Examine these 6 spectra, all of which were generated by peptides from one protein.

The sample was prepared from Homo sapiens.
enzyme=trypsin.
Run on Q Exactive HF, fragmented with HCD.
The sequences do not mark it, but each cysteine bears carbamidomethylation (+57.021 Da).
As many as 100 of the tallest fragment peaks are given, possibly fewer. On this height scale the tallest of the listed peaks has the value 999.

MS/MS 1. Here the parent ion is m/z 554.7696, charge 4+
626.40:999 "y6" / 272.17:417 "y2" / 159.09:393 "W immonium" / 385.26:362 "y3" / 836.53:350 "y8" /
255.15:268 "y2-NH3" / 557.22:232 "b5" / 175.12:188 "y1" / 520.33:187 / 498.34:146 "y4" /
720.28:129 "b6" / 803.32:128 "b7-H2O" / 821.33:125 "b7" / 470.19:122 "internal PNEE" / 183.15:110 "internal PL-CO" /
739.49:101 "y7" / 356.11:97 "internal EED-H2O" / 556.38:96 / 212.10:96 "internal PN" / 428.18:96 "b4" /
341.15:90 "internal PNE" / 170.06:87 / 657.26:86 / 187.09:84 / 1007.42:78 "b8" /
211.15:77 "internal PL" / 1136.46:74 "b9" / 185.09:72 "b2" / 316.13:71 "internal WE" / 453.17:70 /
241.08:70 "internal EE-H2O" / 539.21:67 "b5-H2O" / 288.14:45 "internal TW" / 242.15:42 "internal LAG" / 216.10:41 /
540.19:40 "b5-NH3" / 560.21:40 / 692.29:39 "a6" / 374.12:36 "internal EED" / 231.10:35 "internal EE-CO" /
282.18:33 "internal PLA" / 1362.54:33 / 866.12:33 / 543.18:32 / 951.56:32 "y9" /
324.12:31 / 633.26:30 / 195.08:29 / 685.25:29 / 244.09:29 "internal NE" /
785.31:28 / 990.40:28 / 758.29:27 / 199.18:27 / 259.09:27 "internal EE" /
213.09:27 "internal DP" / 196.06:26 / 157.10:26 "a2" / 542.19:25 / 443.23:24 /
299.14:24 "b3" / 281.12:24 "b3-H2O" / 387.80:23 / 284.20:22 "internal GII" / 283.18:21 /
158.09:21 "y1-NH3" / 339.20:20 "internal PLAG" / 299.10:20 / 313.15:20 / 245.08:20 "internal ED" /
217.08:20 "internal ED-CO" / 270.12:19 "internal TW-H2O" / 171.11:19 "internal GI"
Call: SPNEEYTWEEDPLAGIIPR
How sure: 0.99

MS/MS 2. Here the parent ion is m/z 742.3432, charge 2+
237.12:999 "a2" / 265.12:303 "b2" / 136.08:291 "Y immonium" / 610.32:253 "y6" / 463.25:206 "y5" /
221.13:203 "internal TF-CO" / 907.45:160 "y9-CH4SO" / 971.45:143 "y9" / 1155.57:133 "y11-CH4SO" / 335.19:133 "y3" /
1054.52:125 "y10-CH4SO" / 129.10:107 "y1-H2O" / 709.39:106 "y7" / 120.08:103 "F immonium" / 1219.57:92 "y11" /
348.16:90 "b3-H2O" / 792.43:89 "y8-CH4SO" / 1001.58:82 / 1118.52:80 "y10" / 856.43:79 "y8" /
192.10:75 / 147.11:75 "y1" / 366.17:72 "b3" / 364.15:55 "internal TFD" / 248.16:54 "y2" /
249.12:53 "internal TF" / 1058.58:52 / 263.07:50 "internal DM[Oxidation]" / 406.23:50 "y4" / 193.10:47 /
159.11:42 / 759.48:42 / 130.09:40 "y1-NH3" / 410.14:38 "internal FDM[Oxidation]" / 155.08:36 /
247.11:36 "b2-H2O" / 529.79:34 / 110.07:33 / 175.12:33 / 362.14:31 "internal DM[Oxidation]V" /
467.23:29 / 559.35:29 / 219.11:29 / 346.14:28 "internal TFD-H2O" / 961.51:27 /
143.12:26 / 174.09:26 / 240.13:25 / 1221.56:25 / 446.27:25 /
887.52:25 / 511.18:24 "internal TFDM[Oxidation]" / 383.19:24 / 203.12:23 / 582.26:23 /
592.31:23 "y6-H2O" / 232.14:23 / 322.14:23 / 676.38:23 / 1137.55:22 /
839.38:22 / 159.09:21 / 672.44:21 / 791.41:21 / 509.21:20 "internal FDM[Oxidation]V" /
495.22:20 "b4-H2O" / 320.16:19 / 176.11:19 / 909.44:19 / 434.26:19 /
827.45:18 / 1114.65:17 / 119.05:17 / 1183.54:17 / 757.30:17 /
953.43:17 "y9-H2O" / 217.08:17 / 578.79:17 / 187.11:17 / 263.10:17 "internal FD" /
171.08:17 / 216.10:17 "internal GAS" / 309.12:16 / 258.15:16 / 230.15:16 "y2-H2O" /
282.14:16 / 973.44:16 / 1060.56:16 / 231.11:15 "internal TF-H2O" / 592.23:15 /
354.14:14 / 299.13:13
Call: TYTFDM[Oxidation]VFGASTK
How sure: 0.99

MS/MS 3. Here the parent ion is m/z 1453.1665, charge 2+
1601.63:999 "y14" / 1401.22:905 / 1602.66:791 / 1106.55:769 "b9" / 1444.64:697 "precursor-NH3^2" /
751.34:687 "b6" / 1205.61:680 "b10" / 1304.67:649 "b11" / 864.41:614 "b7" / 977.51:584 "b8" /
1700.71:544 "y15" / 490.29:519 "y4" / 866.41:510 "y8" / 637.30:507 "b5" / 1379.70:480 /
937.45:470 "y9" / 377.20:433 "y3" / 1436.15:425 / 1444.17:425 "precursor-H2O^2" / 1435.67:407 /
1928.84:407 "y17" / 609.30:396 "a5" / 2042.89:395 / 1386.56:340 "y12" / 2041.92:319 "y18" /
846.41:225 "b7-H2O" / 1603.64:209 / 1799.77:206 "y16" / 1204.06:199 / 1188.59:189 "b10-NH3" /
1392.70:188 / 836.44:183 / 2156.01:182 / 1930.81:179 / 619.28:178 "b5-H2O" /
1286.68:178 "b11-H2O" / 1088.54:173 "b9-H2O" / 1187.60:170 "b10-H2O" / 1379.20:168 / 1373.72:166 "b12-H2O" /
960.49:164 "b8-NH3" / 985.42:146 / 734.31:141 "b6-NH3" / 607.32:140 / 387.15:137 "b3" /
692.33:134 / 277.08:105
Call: EQELHNLLEVVSQCCEASSSDITEK
How sure: 0.99

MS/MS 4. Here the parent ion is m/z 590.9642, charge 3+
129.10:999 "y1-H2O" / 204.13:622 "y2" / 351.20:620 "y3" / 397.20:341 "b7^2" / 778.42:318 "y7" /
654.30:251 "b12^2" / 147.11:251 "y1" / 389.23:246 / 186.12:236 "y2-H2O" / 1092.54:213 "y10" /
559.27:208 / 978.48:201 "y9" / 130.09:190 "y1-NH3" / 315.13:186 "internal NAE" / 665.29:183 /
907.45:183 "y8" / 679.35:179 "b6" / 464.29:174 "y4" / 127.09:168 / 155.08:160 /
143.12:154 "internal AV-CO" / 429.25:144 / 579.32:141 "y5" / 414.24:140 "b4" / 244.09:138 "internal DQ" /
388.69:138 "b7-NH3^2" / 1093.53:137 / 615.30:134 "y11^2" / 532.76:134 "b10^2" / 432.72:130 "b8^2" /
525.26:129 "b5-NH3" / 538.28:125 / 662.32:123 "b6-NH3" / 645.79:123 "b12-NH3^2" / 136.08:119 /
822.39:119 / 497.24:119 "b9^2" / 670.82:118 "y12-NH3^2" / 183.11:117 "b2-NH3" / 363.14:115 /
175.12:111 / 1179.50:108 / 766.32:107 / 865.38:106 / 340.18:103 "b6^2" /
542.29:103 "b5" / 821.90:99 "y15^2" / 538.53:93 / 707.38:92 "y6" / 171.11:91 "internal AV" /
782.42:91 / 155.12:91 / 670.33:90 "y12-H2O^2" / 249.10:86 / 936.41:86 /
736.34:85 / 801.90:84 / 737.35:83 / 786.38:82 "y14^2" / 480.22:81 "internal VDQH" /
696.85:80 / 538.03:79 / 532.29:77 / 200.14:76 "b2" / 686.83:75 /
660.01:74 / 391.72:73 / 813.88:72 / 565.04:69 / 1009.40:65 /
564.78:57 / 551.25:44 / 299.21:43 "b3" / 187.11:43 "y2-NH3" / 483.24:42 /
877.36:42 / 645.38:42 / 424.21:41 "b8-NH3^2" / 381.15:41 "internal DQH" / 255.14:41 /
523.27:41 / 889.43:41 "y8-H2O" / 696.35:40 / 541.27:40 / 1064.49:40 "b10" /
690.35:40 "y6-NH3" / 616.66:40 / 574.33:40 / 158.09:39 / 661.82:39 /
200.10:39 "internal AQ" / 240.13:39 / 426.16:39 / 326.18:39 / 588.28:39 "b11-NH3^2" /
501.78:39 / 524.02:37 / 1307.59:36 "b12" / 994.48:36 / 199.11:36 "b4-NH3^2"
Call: KAVDQHNAEAQDIFGK
How sure: 0.99

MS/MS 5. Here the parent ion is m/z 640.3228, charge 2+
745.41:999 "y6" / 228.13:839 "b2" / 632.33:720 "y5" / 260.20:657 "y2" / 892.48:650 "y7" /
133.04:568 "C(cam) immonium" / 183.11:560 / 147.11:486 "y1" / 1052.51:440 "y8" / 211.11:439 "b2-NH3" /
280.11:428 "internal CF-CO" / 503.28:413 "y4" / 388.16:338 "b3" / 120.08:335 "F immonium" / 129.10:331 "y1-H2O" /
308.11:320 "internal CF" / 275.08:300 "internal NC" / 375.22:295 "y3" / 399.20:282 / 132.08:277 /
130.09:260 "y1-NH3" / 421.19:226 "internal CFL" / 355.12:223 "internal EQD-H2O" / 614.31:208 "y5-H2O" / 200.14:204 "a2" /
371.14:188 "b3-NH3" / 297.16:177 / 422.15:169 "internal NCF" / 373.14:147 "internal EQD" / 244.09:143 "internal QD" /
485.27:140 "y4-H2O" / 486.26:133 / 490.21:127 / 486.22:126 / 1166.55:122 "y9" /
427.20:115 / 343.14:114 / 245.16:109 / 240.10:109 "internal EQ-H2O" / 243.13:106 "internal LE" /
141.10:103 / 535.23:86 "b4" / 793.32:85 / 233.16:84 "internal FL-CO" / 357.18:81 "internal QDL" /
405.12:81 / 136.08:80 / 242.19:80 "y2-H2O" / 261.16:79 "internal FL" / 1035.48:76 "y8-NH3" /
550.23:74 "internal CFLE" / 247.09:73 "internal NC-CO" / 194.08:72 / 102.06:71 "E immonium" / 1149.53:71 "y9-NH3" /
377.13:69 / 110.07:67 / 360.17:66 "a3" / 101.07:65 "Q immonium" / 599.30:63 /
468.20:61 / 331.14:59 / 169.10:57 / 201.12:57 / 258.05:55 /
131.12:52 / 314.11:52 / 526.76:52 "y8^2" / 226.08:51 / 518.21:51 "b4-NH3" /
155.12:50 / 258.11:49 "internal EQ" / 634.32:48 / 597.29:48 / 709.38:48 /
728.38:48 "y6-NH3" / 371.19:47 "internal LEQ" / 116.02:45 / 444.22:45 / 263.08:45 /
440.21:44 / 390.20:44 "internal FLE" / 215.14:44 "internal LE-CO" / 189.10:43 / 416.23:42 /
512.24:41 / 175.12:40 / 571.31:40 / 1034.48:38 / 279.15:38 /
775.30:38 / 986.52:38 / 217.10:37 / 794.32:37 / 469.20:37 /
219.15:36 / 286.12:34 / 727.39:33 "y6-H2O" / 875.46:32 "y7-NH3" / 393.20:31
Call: LNCFLEQDLK
How sure: 0.99

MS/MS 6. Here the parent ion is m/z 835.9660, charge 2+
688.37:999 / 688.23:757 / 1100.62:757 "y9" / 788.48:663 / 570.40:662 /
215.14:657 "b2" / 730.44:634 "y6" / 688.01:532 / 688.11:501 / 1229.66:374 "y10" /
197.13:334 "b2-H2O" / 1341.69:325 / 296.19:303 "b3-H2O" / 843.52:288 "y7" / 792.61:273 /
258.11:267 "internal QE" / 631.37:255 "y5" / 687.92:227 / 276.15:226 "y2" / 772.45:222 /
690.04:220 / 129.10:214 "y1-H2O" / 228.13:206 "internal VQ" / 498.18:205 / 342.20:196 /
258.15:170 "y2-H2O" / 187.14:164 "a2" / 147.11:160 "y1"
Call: LTVQEEQIVELIEK
How sure: 0.99

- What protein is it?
  Kinesin-like protein KIF11 (KIF11, P52732).

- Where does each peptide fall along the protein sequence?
  TYTFDMVFGASTK (65-77), SPNEEYTWEEDPLAGIIPR (120-138), LTVQEEQIVELIEK (412-425), KAVDQHNAEAQDIFGK (521-536), EQELHNLLEVVSQCCEASSSDITEK (841-865), LNCFLEQDLK (909-918).

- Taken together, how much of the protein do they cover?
  Coverage 9% (97/1056 residues).